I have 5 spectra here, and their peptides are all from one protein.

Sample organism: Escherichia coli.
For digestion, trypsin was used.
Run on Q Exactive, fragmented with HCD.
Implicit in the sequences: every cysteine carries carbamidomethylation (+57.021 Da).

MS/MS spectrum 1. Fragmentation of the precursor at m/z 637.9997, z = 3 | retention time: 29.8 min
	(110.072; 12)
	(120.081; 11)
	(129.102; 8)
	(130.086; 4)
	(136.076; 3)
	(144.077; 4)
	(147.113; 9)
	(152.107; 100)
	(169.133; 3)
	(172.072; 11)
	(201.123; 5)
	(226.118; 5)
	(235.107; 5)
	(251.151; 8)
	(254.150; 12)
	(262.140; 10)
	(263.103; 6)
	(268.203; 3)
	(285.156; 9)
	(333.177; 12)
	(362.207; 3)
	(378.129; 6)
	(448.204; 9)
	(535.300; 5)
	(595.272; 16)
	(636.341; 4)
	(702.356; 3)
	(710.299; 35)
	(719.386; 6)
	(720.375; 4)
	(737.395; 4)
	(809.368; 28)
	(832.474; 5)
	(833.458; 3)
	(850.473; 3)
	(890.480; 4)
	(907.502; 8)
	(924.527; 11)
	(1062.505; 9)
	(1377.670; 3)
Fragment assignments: y1+ +K at 147.113 | y2+ +D at 262.140 | y3+ +A at 333.177 | y4+ +D at 448.204 | y5+ +F at 595.272 | y6+ +D at 710.299 | y7+ +V at 809.368 | y9+ +GK(cr) at 1062.505 | b2+ +NG at 172.072 | b3+ +I at 285.156 | b5+ +IH at 535.300 | b6+ +T at 636.341 | b7+ +T at 737.395 | b8+ +I at 850.473 | b9+ +G at 907.502 | y1-H2O+ at 129.102 | y1-NH3+ at 130.086 | b7-H2O+ at 719.386 | b8-H2O+ at 832.474 | b8-NH3+ at 833.458 | b9-NH3+ at 890.480 | a2+ at 144.077 | int. DF-CO at 235.107 | int. IH at 251.151 | int. GK(cr) at 254.150 | int. DF at 263.103 | int. DFD at 378.129 | imm H at 110.072 | imm F at 120.081
Hits:
* NGIIHTTIGK(cr)VDFDADK, confident

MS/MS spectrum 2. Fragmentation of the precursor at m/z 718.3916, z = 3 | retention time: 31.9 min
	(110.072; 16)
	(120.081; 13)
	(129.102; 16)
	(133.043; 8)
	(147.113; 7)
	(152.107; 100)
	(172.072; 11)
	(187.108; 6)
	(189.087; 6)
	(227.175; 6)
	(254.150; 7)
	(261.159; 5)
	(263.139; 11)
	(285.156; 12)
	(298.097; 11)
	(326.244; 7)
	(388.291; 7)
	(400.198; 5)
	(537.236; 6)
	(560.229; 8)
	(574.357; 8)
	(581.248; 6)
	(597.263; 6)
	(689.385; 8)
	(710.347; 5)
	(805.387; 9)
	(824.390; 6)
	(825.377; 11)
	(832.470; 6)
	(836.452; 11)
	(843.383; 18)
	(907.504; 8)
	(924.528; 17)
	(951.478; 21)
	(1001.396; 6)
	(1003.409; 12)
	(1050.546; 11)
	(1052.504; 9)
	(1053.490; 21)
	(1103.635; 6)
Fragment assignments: y1+ +K at 147.113 | y3+ +KL at 388.291 | y5+ +AD at 574.357 | y6+ +D at 689.385 | y7+ +F at 836.452 | y8+ +D at 951.478 | y9+ +V at 1050.546 | b2+ +NG at 172.072 | b3+ +I at 285.156 | b9+ at 907.504 | y1-H2O+ at 129.102 | b8-H2O+ at 832.470 | imm H at 110.072 | imm F at 120.081
Hits:
* NGIIHTTIGK(cr)VDFDADKLK, confident

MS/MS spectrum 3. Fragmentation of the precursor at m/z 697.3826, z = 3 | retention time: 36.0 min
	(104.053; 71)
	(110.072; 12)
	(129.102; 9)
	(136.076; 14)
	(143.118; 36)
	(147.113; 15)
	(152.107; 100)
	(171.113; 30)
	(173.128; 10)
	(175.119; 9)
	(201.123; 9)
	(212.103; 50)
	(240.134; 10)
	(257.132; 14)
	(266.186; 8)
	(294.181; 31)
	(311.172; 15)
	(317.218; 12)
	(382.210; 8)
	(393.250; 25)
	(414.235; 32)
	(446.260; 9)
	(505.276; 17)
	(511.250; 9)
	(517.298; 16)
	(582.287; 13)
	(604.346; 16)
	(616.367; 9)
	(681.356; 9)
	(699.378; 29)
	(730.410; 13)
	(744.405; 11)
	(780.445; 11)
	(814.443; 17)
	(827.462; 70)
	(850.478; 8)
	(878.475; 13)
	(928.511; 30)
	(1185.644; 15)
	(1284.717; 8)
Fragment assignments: y1+ +K at 147.113 | y3+ +AV at 317.218 | y4+ +E at 446.260 | y5+ +A at 517.298 | y6+ +V at 616.367 | y7+ +N at 730.410 | y8+ +P at 827.462 | y8++ at 414.235 | y9+ +T at 928.511 | y12+ +GTV at 1185.644 | y13+ +V at 1284.717 | b2+ +GL at 171.113 | y1-H2O+ at 129.102 | y15-H2O++ at 780.445 | a2+ at 143.118 | int. TV-CO at 173.128 | int. TV at 201.123 | int. PN at 212.103 | int. PK(cr)-CO at 266.186 | int. PK(cr) at 294.181 | int. PNV at 311.172 | int. PNVA at 382.210 | int. PK(cr)V at 393.250 | int. PNPK(cr) at 505.276 | int. PNVAE at 511.250 | int. PNVAEA at 582.287 | int. PNPK(cr)V at 604.346 | imm M at 104.053
Hits:
* GLMPNPK(cr)VGTVTPNVAEAVK, confident

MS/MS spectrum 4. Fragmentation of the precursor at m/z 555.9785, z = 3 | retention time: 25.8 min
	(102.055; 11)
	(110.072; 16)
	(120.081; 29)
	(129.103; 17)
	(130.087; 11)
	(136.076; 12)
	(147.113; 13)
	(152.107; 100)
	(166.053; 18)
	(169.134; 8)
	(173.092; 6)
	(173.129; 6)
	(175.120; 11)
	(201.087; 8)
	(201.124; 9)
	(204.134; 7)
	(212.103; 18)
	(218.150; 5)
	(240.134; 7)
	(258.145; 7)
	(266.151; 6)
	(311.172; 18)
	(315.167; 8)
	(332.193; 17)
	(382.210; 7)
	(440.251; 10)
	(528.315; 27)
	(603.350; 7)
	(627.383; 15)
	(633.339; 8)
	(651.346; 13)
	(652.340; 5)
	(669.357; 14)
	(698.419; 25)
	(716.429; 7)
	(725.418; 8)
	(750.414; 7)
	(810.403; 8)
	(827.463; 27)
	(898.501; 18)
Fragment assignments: y1+ +K at 147.113 | y2+ +A at 218.150 | y3+ +N at 332.193 | y4+ +K(cr) at 528.315 | y5+ +V at 627.383 | y6+ +A at 698.419 | y7+ +E at 827.463 | y8+ +A at 898.501 | b3+ +VGT at 258.145 | b7+ at 669.357 | y1-NH3+ at 130.087 | y2-NH3+ at 201.124 | y3-NH3+ at 315.167 | b3-H2O+ at 240.134 | b5-H2O+ at 440.251 | b7-H2O+ at 651.346 | b8-H2O+ at 750.414 | a2+ at 129.103 | int. AE-CO at 173.092 | int. AE at 201.087 | int. PN at 212.103 | int. K(cr)N at 311.172 | int. K(cr)NA at 382.210 | imm E at 102.055
Hits:
* VGTVTPNVAEAVK(cr)NAK, confident

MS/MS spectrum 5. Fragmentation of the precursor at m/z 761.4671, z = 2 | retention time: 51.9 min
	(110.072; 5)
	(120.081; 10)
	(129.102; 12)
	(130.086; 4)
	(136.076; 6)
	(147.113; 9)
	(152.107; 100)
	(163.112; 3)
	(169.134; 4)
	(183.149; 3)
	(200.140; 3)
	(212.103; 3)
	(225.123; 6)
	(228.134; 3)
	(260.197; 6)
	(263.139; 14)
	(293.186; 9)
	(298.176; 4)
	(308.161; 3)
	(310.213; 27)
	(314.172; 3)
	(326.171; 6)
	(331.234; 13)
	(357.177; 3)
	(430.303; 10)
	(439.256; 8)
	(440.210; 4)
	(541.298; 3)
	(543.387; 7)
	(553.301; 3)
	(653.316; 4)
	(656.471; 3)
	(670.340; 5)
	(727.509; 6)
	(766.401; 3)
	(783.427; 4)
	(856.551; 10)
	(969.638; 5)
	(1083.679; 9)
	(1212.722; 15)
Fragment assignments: y1+ +K at 147.113 | y2+ +L at 260.197 | y3+ +A at 331.234 | y4+ +V at 430.303 | y5+ +L at 543.387 | y6+ +L at 656.471 | y7+ +A at 727.509 | y8+ +E at 856.551 | y9+ +L at 969.638 | y10+ +N at 1083.679 | y11+ +E at 1212.722 | b2+ +LK(cr) at 310.213 | b3+ +E at 439.256 | b4+ +N at 553.301 | y1-H2O+ at 129.102 | y1-NH3+ at 130.086 | b2-NH3+ at 293.186 | int. NL-CO at 200.140 | int. NL at 228.134 | int. K(cr)E-CO at 298.176 | int. K(cr)E-H2O at 308.161 | int. LEA at 314.172 | int. K(cr)E at 326.171 | int. ENL at 357.177
Hits:
* LK(cr)ENLEALLVALK, confident

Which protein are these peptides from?
Large ribosomal subunit protein uL1 (rplA, P0A7L2).

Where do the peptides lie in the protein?
GLMPNPKVGTVTPNVAEAVK (135-154), VGTVTPNVAEAVKNAK (142-157), NGIIHTTIGKVDFDADK (168-184), NGIIHTTIGKVDFDADKLK (168-186), LKENLEALLVALK (185-197).

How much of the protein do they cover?
They cover 23% of the protein, 53 of its 234 residues.